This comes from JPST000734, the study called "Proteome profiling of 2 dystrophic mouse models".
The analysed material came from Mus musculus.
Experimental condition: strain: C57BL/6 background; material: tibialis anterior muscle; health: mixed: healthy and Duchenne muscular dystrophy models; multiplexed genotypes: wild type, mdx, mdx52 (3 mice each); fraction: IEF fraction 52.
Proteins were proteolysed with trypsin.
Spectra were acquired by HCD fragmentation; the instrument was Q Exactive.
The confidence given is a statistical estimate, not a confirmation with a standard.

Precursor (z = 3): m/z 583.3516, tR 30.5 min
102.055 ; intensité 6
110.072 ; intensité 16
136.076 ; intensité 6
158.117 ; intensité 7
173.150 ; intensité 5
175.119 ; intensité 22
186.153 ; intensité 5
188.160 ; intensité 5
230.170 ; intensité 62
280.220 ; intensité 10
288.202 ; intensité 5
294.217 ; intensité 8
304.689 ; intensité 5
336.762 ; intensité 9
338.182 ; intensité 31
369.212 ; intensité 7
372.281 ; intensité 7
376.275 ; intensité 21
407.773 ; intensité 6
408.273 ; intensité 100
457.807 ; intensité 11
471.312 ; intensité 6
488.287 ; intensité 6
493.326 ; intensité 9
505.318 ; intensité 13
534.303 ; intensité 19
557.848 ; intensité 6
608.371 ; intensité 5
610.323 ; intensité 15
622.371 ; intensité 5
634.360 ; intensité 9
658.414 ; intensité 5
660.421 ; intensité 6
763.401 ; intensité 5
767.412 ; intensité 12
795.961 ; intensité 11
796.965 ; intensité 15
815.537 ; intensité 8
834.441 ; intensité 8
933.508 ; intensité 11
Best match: (tmt)-K(tmt)IDVAEEEK(tmt)
Assignment confidence: very strong, 99%
PTMs: a TMT 6/10/11-plex tag on the N-terminus, a TMT 6/10/11-plex tag on K1 and a TMT 6/10/11-plex tag on K9
Molecular formula: C69[13C]12H137N14[15N]3O24
Source protein: Troponin I, fast skeletal muscle (Tnni2, P13412)
Position in protein: 71-79
Species: Mus musculus
Neutral mass: 1747.033 Da
Specificity: one end was not made by the enzyme
Residues the ladder does not order: I2-D3
Peak assignments:
y1 376.275
y2 505.318
y3 634.360
y4 763.401
y5 834.441
y6 933.508
b1++ 294.217
b3 815.537
b3++ 408.273
b4++ 457.807
b5++ 493.326
b6++ 557.848
b7++ 622.371
y2-NH3 488.287
imm E 102.055
intact tag 230.170